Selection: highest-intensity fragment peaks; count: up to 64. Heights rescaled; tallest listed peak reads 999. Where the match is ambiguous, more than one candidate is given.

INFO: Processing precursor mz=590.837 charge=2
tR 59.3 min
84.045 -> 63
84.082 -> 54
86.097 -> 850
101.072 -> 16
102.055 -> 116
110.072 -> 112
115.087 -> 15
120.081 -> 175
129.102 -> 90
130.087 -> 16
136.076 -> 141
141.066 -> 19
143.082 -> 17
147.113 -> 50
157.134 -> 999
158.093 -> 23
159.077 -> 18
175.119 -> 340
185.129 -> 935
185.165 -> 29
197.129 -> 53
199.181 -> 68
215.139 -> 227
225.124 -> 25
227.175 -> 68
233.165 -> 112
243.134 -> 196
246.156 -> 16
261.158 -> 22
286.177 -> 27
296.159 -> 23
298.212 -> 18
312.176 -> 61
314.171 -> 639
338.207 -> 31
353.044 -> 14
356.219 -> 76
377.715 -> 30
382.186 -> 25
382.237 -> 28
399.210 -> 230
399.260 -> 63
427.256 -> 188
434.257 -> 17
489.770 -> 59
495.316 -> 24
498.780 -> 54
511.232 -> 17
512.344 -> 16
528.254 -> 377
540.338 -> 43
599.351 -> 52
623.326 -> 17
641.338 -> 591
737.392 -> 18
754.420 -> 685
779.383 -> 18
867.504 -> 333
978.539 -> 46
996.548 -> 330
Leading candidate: ALEILLESHR
Reliability: confident
Runners-up: nothing close
Elemental formula: C52H89N15O16; Theoretical neutral mass: 1179.6612 Da; Bonds covered: 8 of 9; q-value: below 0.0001; From protein: Putative ferric uptake regulator, Fur family (Pden_4139, A1B9K9); Organism: Paracoccus denitrificans; Neutral mass: 1179.659 Da
Assigned peaks: 175.119 [y1] | 312.176 [y2] | 399.210 [y3] | 528.254 [y4] | 641.338 [y5] | 754.420 [y6] | 377.715 [y6++] | 867.504 [y7] | 434.257 [y7++] | 996.548 [y8] | 498.780 [y8++] | 185.129 [b2] | 314.171 [b3] | 427.256 [b4] | 540.338 [b5] | 158.093 [y1-NH3] | 382.186 [y3-NH3] | 511.232 [y4-NH3] | 623.326 [y5-H2O] | 737.392 [y6-NH3] | 978.539 [y8-H2O] | 489.770 [y8-H2O++] | 296.159 [b3-H2O] | 157.134 [a2] | 286.177 [a3] | 399.260 [a4] | 512.344 [a5] | 199.181 [internal-IL-CO] | 215.139 [internal-LE-CO] | 225.124 [internal-LE-H2O] | 227.175 [internal-IL] | 243.134 [internal-LE] | 338.207 [internal-LEI-H2O] | 356.219 [internal-LEI] | 84.045 [immonium E-H2O] | 86.097 [immonium L/I] | 102.055 [immonium E] | 110.072 [immonium H]

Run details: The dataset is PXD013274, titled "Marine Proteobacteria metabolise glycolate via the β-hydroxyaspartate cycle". Source species: Paracoccus denitrificans PD1222. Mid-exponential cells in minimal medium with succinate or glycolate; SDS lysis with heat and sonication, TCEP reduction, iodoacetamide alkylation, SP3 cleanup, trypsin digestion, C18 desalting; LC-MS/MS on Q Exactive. Sample details: strain: PD1222; material: cells; time: mid-exponential phase; extract: SDS lysate, tryptic peptides (SP3). Cleaved with trypsin. The peptides were measured on Q Exactive.